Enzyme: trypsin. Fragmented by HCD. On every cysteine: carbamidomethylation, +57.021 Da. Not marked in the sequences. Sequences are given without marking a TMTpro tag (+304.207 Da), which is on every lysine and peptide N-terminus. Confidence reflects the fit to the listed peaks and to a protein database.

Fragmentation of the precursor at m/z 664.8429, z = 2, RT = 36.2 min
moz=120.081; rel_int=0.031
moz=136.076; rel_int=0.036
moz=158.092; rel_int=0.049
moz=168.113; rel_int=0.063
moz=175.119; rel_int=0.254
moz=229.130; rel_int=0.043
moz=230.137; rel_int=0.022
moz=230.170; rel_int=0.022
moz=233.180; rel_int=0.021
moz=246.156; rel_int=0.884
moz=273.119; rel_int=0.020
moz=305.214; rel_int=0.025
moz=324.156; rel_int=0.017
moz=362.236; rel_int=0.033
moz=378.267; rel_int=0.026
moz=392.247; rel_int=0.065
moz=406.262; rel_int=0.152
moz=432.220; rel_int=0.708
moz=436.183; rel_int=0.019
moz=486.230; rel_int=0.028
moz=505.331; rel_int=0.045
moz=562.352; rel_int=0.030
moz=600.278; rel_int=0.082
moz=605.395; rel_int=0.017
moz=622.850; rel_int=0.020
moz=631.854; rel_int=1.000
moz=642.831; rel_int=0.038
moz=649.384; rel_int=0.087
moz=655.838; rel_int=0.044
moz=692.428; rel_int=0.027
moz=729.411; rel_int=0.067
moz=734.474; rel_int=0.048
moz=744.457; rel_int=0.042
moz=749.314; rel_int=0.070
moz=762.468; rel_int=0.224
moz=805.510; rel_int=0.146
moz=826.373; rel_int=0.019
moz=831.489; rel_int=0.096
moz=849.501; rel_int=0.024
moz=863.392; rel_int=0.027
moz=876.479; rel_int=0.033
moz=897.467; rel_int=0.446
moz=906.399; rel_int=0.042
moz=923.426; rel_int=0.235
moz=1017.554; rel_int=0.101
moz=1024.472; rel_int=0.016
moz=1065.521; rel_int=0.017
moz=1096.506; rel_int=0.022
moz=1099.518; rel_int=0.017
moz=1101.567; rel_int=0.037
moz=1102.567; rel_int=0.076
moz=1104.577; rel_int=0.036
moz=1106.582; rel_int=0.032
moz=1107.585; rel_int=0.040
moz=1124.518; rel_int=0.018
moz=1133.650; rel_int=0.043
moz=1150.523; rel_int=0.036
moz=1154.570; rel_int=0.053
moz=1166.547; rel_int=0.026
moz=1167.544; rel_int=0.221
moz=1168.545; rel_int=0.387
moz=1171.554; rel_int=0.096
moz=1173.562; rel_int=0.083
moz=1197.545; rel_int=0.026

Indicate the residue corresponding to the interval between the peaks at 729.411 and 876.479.
The separation is 147.068, consistent with phenylalanine (F) at residue mass 147.068.

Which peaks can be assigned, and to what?
175.12 y1 +R, 600.28 y4 +FYD, 826.37 y6 +PE, 923.43 y7 +P, 406.26 b1 +T, 729.41 b4 +PPE, 876.48 b5 +F, 1154.57 b7 +YD, 158.09 y1-NH3, 273.12 y2-NH3, 436.18 y3-NH3, 906.40 y7-NH3, 378.27 a1, 655.84 prec-H2O++, 120.08 F immonium, 136.08 Y immonium, 305.21 whole tag

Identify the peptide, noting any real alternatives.
1. TPPEFYDR: 99%